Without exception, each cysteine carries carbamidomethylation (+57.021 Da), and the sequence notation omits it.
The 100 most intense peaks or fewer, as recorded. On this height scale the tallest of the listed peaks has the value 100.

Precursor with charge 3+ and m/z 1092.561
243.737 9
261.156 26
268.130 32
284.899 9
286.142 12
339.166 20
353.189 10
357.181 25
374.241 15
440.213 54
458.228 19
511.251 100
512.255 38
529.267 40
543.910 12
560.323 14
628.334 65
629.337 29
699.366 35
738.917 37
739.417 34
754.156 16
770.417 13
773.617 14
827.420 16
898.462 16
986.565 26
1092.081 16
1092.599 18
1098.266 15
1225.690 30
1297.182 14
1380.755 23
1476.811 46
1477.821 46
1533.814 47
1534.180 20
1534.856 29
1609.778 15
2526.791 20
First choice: [Acetyl]-AATATAVAAGAGATAGAESAEGPPGPAAALELWLNK [0.90]
Modified residues: acetylation on the N-terminus
Calculated mass: 3274.6470 Da
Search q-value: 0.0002
Precursor neutral mass: 3274.661 Da
Order taken from the database: A1-T3, G12-E21, P23-G25, P26-A28, A29-L32, N35-K36
Assignments: 511.251 [b6-H2O]; 628.334 [b7]; 440.213 [b5-H2O]; 1533.814 [y15]; 1477.821 [y14 isotope]; 1476.811 [y14]; 529.267 [b6]; 512.255 [b6-H2O isotope]; 738.917 [y14++]; 699.366 [b8]; 739.417 [y14++ isotope]; 268.130 [b3-H2O]; 1225.690 [y11]; 629.337 [b7 isotope]; 986.565 [y8]; 261.156 [y2]; 357.181 [b4]; 339.166 [b4-H2O]; 458.228 [b5]; 827.420 [b10]; 898.462 [b11]; 374.241 [y3]; 560.323 [y4]; 770.417 [b9]; 286.142 [b3]

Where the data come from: The sample was sourced from Sus scrofa domesticus. The sample: material: decellularized heart extracellular matrix hydrogel. Protease: trypsin. The spectra come from Q Exactive HF, and fragmentation was by HCD.